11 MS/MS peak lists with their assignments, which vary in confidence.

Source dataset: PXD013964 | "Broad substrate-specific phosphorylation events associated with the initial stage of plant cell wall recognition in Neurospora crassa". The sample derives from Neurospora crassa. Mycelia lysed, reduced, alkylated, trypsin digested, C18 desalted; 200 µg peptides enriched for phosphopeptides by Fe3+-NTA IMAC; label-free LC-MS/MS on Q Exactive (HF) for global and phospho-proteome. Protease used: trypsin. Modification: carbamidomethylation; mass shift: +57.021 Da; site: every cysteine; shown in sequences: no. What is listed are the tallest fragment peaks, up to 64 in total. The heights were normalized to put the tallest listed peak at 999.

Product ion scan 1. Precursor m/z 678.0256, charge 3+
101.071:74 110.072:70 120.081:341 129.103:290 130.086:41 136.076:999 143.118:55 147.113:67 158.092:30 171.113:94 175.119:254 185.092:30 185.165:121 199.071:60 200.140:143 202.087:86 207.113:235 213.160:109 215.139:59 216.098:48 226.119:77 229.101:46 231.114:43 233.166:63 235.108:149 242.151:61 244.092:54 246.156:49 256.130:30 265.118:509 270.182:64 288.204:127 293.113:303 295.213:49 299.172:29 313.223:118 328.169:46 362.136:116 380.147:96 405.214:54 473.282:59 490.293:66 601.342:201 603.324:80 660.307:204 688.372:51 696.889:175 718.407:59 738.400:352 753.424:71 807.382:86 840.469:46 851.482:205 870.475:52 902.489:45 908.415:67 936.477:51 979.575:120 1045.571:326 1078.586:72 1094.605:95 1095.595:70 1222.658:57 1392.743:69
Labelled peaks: 175.119 -> y(1), 246.156 -> y(2), 473.282 -> y(4), 601.342 -> y(5), 738.400 -> y(6), 851.482 -> y(7), 979.575 -> y(8), 490.293 -> y(8)^2, 1094.605 -> y(9), 1222.658 -> y(10), 696.889 -> y(12)^2, 753.424 -> y(13)^2, 870.475 -> y(15)^2, 293.113 -> b(2), 380.147 -> b(3), 158.092 -> y(1)-NH3, 603.324 -> y(10)-NH3^2, 688.372 -> y(12)-NH3^2, 362.136 -> b(3)-H2O, 265.118 -> a(2), 143.118 -> int IG-CO, 171.113 -> int IG, 207.113 -> int SF-CO, 216.098 -> int QD-CO, 235.108 -> int SF, 242.151 -> int LQ, 244.092 -> int QD, 299.172 -> int GLQ, 405.214 -> int SFIG, 101.071 -> Imm-Q, 110.072 -> Imm-H, 120.081 -> Imm-F, 136.076 -> Imm-Y
Best match: YESFIGLQDKLHQNLAR
Posterior probability: 99%
Monoisotopic mass: 2031.0538 Da
Precursor error: +0.6 ppm
Protein match: phenylalanine--tRNA ligase (NCU08888, Q1K6A2)
Protein positions: 127-143
Order not fixed by the main ion series: Y1-E2, G6-L7, N14-L15

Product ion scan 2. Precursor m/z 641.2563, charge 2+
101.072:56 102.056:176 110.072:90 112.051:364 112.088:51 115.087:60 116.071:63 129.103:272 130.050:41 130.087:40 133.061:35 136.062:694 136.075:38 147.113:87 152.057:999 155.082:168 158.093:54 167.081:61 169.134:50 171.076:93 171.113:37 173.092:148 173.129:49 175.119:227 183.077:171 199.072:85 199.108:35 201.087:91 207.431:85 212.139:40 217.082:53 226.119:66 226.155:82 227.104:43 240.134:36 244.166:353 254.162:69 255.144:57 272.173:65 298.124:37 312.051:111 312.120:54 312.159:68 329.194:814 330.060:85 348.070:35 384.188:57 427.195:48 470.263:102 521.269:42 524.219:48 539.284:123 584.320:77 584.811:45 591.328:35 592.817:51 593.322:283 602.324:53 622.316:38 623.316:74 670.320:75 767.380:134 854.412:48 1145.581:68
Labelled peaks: 147.113 -> y(1), 244.166 -> y(2), 470.263 -> y(4), 201.087 -> b(2), 129.103 -> y(1)-H2O, 130.087 -> y(1)-NH3, 226.155 -> y(2)-H2O, 539.284 -> y(5)-H3PO4, 670.320 -> y(6)-H3PO4, 767.380 -> y(7)-H3PO4, 384.188 -> y(7)-H3PO4^2, 854.412 -> y(8)-H3PO4, 183.077 -> b(2)-H2O, 312.120 -> b(3)-H2O, 102.056 -> a(1), 173.092 -> a(2)
Best match: EAESPMS[Phospho]PEPK
Posterior probability: 98%
Monoisotopic mass: 1280.4996 Da
Precursor error: -1.2 ppm
Protein match: Protein transport protein sec31 (sec31, Q873A1)
Protein positions: 479-489
Order not fixed by the main ion series: E1-A2, E3-S7, P8-E9

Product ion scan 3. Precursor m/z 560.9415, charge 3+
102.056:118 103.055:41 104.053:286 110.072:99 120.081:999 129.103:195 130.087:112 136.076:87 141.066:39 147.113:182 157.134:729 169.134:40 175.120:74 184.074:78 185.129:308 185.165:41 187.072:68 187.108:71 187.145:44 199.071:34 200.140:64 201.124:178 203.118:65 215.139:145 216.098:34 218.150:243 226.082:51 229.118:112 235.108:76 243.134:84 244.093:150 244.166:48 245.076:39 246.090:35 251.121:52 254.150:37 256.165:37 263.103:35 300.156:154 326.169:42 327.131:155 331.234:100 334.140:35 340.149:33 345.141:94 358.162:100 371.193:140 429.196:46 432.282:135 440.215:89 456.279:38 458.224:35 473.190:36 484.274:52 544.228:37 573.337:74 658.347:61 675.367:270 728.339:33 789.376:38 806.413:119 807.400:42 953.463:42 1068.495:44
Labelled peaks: 147.113 -> y(1), 218.150 -> y(2), 331.234 -> y(3), 432.282 -> y(4), 675.367 -> y(6), 806.413 -> y(7), 953.463 -> y(8), 1068.495 -> y(9), 185.129 -> b(2), 256.165 -> b(3), 371.193 -> b(4), 484.274 -> b(5), 728.339 -> b(7), 129.103 -> y(1)-H2O, 130.087 -> y(1)-NH3, 200.140 -> y(2)-H2O, 201.124 -> y(2)-NH3, 658.347 -> y(6)-NH3, 789.376 -> y(7)-NH3, 157.134 -> a(2), 456.279 -> a(5), 187.072 -> int AD, 187.145 -> int TL-CO, 215.139 -> int TL, 216.098 -> int NE-CO, 226.082 -> int NE-H2O, 229.118 -> int DL, 235.108 -> int DF-CO, 243.134 -> int LE, 244.093 -> int NE, 245.076 -> int ED, 246.090 -> int MN, 263.103 -> int DF, 300.156 -> int IAD, 327.131 -> int NET-H2O, 340.149 -> int DLE-H2O, 345.141 -> int NET, 358.162 -> int DLE, 429.196 -> int ADLE, 458.224 -> int NETL, 473.190 -> int DLED, 102.056 -> Imm-E, 104.053 -> Imm-M, 120.081 -> Imm-F
Best match: AIADLEDFMNETLAK
Posterior probability: 99%
Monoisotopic mass: 1679.8076 Da
Precursor error: -3.0 ppm
Protein match: Eukaryotic translation initiation factor 3 subunit C (nip-1, Q7SBD4)
Protein positions: 149-163
Order not fixed by the main ion series: A1-I2, N10-E11

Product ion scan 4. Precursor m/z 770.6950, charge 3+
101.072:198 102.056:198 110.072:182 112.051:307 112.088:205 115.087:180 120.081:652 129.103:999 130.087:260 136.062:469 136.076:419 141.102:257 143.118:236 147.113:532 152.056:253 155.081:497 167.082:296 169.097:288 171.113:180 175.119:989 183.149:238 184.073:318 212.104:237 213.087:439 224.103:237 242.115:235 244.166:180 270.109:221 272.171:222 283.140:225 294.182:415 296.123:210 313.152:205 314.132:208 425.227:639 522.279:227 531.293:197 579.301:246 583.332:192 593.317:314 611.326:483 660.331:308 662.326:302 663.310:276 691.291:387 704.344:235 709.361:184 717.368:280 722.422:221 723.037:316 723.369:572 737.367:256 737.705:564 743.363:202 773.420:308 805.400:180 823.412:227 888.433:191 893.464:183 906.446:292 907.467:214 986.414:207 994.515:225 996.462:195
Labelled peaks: 147.113 -> y(1), 294.182 -> y(2), 722.422 -> y(6), 994.515 -> y(9), 691.291 -> b(6), 129.103 -> y(1)-H2O, 130.087 -> y(1)-NH3, 425.227 -> b(4)-H3PO4, 522.279 -> b(5)-H3PO4, 593.317 -> b(6)-H3PO4, 805.400 -> b(8)-H3PO4, 906.446 -> b(9)-H3PO4, 986.414 -> b(9)-H2O, 224.103 -> int PGS-H2O, 242.115 -> int PGS, 313.152 -> int PGSA, 101.072 -> Imm-Q, 102.056 -> Imm-E, 112.088 -> Imm-R-NH3, 120.081 -> Imm-F
Best match: RGQT[Phospho]PAPDTPGSASNASVEIFK
Posterior probability: 80%
Alternatives: RGQTPAPDT[Phospho]PGSASNASVEIFK, probability 5%
Same sequence; the site is what is uncertain.
Protein match: Mapkkk cascade protein kinase regulator ste50 (ty-1, Q7RXY9)
Protein positions: 357-378

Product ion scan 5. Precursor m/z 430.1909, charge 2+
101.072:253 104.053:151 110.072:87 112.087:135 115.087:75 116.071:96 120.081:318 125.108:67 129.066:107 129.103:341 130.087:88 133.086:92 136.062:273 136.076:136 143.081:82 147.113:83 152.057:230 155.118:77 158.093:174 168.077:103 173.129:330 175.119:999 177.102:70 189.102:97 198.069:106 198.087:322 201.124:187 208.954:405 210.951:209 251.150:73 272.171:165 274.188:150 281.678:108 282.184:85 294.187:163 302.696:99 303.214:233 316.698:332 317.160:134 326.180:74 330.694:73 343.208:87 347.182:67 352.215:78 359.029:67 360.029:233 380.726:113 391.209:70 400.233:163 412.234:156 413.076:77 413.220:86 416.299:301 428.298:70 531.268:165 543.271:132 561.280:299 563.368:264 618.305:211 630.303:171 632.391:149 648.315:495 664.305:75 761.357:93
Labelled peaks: 175.119 -> y(1), 274.188 -> y(2), 201.124 -> b(2), 158.093 -> y(1)-NH3, 343.208 -> y(3)-H3PO4, 561.280 -> y(5)-H3PO4, 648.315 -> y(6)-H3PO4, 173.129 -> a(2), 104.053 -> Imm-M, 112.087 -> Imm-R-NH3
Best match: LSMSS[Phospho]VR
Posterior probability: 90%
Alternatives: LSMS[Phospho]SVR, probability 10%
Same sequence; the site is what is uncertain.
Monoisotopic mass: 858.3671 Da
Precursor error: +0.2 ppm
Protein match: NADP-dependent malic enzyme (NCU03651, V5IL35)
Protein positions: 202-208
Order not fixed by the main ion series: L1-S2, M3-S5

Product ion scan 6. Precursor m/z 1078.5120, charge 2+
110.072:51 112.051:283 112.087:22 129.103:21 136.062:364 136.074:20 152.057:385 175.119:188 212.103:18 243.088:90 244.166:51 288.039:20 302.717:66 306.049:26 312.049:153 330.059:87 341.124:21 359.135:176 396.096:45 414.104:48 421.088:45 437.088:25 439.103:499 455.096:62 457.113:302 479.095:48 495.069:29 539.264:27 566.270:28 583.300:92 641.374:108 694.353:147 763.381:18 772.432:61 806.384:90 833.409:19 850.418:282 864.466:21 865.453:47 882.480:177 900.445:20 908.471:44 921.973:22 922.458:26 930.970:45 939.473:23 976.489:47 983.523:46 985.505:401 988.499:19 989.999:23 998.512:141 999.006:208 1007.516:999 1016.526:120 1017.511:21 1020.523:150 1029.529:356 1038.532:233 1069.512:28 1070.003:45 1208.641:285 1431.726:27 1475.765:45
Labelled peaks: 175.119 -> y(1), 641.374 -> y(6), 882.480 -> y(9), 983.523 -> y(10), 1208.641 -> y(12), 583.300 -> b(5), 864.466 -> y(9)-H2O, 865.453 -> y(9)-NH3, 1475.765 -> y(15)-H3PO4, 566.270 -> b(5)-NH3, 763.381 -> b(7)-H2O, 850.418 -> b(8)-H3PO4, 1029.529 -> prec-H3PO4^2, 1069.512 -> prec-H2O^2, 1070.003 -> prec-NH3^2, 112.087 -> Imm-R-NH3
Best match: TPNNRPTS[Phospho]PQTPGSPGALQR
Posterior probability: 75%
Alternatives: TPNNRPT[Phospho]SPQTPGSPGALQR, probability 10%
Same sequence; the site is what is uncertain.
Protein match: Uncharacterized protein (NCU07003, Q7SAE8)
Protein positions: 81-100

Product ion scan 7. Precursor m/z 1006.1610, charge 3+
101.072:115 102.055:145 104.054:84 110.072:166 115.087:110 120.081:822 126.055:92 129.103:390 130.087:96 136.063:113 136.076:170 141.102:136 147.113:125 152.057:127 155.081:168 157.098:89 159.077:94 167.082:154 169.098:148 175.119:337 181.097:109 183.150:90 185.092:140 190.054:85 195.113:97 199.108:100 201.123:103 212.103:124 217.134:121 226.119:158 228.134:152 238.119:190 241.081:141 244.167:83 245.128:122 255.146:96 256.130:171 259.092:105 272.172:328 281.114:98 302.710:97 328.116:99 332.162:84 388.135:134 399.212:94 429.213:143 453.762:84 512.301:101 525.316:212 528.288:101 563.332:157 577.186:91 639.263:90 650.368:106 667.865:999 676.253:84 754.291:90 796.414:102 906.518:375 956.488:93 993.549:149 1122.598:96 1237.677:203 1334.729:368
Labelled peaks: 175.119 -> y(1), 272.172 -> y(2), 525.316 -> y(5), 906.518 -> y(9), 453.762 -> y(9)^2, 993.549 -> y(10), 1237.677 -> y(12), 1334.729 -> y(13), 667.865 -> y(13)^2, 255.146 -> y(2)-NH3, 1122.598 -> y(11)-H2O, 238.119 -> int PGT-H2O, 256.130 -> int PGT, 332.162 -> int PFS, 429.213 -> int PPFS, 104.054 -> Imm-M, 120.081 -> Imm-F
Best match: ILNRTS[Phospho]AATMSSNPGTPPFSPGLNPGVPR
Posterior probability: 25%
Alternatives: ILNRTSAATMSS[Phospho]NPGTPPFSPGLNPGVPR, probability 20%; ILNRTSAATMS[Phospho]SNPGTPPFSPGLNPGVPR, probability 15%; ILNRTSAAT[Phospho]MSSNPGTPPFSPGLNPGVPR, probability 15%
Same sequence; the site is what is uncertain.

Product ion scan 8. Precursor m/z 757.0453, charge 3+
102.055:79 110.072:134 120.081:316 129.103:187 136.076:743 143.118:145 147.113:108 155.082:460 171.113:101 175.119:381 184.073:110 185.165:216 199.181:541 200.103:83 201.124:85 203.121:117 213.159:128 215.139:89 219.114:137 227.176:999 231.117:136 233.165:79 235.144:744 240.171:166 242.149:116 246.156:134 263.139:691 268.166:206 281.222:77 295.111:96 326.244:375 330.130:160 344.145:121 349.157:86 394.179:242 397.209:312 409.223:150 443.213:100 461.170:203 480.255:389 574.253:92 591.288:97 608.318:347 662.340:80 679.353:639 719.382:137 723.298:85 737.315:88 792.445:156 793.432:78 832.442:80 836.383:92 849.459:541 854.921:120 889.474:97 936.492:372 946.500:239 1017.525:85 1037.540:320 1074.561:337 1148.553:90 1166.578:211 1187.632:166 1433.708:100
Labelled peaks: 175.119 -> y(1), 246.156 -> y(2), 409.223 -> y(3), 480.255 -> y(4), 608.318 -> y(5), 679.353 -> y(6), 792.445 -> y(7), 849.459 -> y(8), 936.492 -> y(9), 1037.540 -> y(10), 1166.578 -> y(11), 263.139 -> b(2), 394.179 -> b(3), 723.298 -> b(6), 836.383 -> b(7), 591.288 -> y(5)-NH3, 832.442 -> y(8)-NH3, 235.144 -> a(2), 143.118 -> int GI-CO, 155.082 -> int PG, 171.113 -> int GI, 200.103 -> int AQ, 203.121 -> int MV-CO, 231.117 -> int MV, 242.149 -> int GLA, 268.166 -> int IPG, 295.111 -> int YM, 330.130 -> int VDD, 344.145 -> int DDI, 397.209 -> int PGIE, 443.213 -> int VDDI, 461.170 -> int MVDD, 102.055 -> Imm-E, 136.076 -> Imm-Y
Best match: VYMVDDIPGIETSGLAQAYAR
Posterior probability: 99%
Monoisotopic mass: 2268.1096 Da
Precursor error: +2.0 ppm
Protein match: Bifunctional purine biosynthesis protein (ad-5, Q7SDI1)
Protein positions: 285-305
Order not fixed by the main ion series: V1-Y2, V4-D6, P8-I10

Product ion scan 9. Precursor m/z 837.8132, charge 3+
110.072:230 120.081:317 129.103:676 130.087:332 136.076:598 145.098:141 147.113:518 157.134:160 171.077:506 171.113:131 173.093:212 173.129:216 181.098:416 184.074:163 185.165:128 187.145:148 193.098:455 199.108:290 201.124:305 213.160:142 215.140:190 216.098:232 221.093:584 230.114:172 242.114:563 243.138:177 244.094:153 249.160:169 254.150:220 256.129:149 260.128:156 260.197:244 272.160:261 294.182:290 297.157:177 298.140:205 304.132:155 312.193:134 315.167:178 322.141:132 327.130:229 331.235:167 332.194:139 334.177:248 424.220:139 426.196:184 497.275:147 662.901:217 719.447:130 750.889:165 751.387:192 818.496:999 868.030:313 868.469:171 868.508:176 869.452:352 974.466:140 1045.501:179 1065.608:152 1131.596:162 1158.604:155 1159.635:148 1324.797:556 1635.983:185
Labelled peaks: 147.113 -> y(1), 260.197 -> y(2), 331.235 -> y(3), 1324.797 -> y(13), 662.901 -> y(13)^2, 719.447 -> y(14)^2, 1635.983 -> y(16), 818.496 -> y(16)^2, 868.030 -> y(17)^2, 221.093 -> b(2), 334.177 -> b(3), 129.103 -> y(1)-H2O, 130.087 -> y(1)-NH3, 193.098 -> a(2), 294.182 -> int PTL-H2O, 297.157 -> int NTV-H2O, 312.193 -> int PTL, 315.167 -> int NTV, 136.076 -> Imm-Y
Best match: GYIENTVVPTLPSSVRPSVLAALK
Posterior probability: 90%
Monoisotopic mass: 2510.4108 Da
Precursor error: +2.8 ppm
Protein match: Squalene monooxygenase (NCU08280, Q7S8B3)
Protein positions: 305-328
Order not fixed by the main ion series: G1-Y2, E4-V7, P9-T10, P12-A21

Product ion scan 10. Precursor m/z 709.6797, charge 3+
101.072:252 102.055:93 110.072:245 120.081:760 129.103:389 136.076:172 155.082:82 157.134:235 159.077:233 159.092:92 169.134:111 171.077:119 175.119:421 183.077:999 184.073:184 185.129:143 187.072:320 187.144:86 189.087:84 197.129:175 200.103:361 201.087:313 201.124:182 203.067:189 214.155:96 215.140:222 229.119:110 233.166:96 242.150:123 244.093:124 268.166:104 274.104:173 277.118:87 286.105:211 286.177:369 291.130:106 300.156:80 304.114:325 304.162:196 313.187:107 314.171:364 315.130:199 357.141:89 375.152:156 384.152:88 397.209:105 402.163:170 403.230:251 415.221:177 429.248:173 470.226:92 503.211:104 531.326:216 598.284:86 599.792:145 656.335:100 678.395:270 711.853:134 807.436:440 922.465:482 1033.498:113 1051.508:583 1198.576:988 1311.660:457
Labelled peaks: 175.119 -> y(1), 304.162 -> y(2), 403.230 -> y(3), 531.326 -> y(4), 678.395 -> y(5), 807.436 -> y(6), 922.465 -> y(7), 1051.508 -> y(8), 1198.576 -> y(9), 599.792 -> y(9)^2, 1311.660 -> y(10), 656.335 -> y(10)^2, 201.087 -> b(2), 314.171 -> b(3), 415.221 -> b(4), 1033.498 -> y(8)-H2O, 711.853 -> y(11)-NH3^2, 183.077 -> b(2)-H2O, 397.209 -> b(4)-H2O, 102.055 -> a(1), 286.177 -> a(3), 157.134 -> int AL-CO, 159.077 -> int DA-CO, 171.077 -> int TS-H2O, 185.129 -> int AL, 187.072 -> int DA, 187.144 -> int LT-CO, 189.087 -> int TS, 197.129 -> int LT-H2O, 200.103 -> int AQ, 201.124 -> int VE-CO, 203.067 -> int SD, 214.155 -> int QL-CO, 215.140 -> int LT, 229.119 -> int VE, 242.150 -> int QL, 274.104 -> int SDA, 277.118 -> int FE, 286.105 -> int TSD-H2O, 304.114 -> int TSD, 313.187 -> int AQL, 315.130 -> int DAQ, 375.152 -> int TSDA, 402.163 -> int SDAQ, 101.072 -> Imm-Q, 120.081 -> Imm-F
Best match: [Acetyl]-SALTSDAQLFEDEFKVER
Posterior probability: 99%
Monoisotopic mass: 2126.0168 Da
Precursor error: +0.2 ppm
Protein match: DNA-directed RNA polymerases I, II, and III subunit RPABC3 (NCU08030, Q7SAL1)
Protein positions: 2-19
Order not fixed by the main ion series: S1-A2, S5-Q8

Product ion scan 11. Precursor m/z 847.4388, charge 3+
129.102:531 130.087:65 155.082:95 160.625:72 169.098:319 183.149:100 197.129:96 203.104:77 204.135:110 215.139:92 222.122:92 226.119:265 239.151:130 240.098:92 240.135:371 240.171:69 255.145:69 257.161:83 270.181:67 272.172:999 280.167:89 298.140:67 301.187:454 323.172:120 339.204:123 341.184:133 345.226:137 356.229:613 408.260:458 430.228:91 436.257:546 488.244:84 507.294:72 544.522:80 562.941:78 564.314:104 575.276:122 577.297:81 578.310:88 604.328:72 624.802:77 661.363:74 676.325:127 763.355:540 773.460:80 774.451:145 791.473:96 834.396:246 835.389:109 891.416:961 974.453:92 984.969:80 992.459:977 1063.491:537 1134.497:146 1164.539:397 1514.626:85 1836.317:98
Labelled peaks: 272.172 -> y(2), 488.244 -> y(4), 575.276 -> y(5), 676.325 -> y(6), 763.355 -> y(7), 834.396 -> y(8), 891.416 -> y(9), 992.459 -> y(10), 1063.491 -> y(11), 1164.539 -> y(12), 257.161 -> b(2), 356.229 -> b(3), 791.473 -> b(8), 255.145 -> y(2)-NH3, 974.453 -> y(10)-H2O, 239.151 -> b(2)-H2O, 240.135 -> b(2)-NH3, 339.204 -> b(3)-NH3, 436.257 -> b(4)-NH3, 507.294 -> b(5)-NH3, 564.314 -> b(6)-NH3, 661.363 -> b(7)-NH3, 773.460 -> b(8)-H2O, 774.451 -> b(8)-NH3, 155.082 -> int GP, 169.098 -> int PA, 197.129 -> int VP, 226.119 -> int PAG, 323.172 -> int PAGP
Best match: QKVPAGPIPAATSSATATGASTSSEPR
Posterior probability: 99%
Monoisotopic mass: 2539.2878 Da
Precursor error: +2.7 ppm
Protein match: Mannose-P-dolichol utilization defect 1 protein homolog (NCU08363, Q7SGQ2)
Protein positions: 257-283
Order not fixed by the main ion series: Q1-K2, P4-I8, P9-A15, S24-E25, P26-R27